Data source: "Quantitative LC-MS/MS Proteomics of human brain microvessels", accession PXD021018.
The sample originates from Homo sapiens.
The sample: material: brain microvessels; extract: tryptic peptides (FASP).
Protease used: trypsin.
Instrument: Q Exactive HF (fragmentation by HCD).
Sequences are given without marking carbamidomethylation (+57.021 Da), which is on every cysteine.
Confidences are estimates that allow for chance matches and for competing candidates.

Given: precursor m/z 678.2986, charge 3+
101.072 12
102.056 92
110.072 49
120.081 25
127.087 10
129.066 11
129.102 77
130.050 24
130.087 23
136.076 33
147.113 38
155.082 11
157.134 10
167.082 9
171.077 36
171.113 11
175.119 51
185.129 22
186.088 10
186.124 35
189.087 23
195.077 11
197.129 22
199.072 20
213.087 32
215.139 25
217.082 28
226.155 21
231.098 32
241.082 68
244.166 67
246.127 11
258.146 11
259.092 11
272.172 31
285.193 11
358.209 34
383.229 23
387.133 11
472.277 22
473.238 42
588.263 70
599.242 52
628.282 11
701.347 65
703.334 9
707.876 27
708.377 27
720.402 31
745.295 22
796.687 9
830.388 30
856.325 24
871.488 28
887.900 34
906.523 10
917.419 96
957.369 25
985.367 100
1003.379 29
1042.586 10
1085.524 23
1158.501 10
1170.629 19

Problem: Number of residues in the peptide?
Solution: Its length is 17 residues.

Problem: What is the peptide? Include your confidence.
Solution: EESDRPCEISEIDDNPK (prob. 99%)

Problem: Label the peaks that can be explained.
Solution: 102.056 = a1, 129.102 = y1-H2O, 130.087 = y1-NH3, 147.113 = y1, 189.087 = internal ES-CO, 199.072 = internal ES-H2O, 217.082 = internal ES, 226.155 = y2-H2O, 231.098 = a2, 241.082 = b2-H2O, 244.166 = y2, 259.092 = b2, 358.209 = y3, 387.133 = internal PCE, 473.238 = y4, 588.263 = y5, 599.242 = b5-H2O, 701.347 = y6, 830.388 = y7, 856.325 = b7-H2O, 887.900 = y15++, 917.419 = y8, 985.367 = b8-H2O, 1003.379 = b8

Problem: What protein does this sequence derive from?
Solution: Opalin (OPALIN, Q96PE5), residues 64 to 80.

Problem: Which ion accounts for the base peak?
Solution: The ion b8-H2O accounts for m/z 985.367: the first 8 residues (EESDRPCE), charge 1+ after loss of water.

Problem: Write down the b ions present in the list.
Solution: b2 and b8.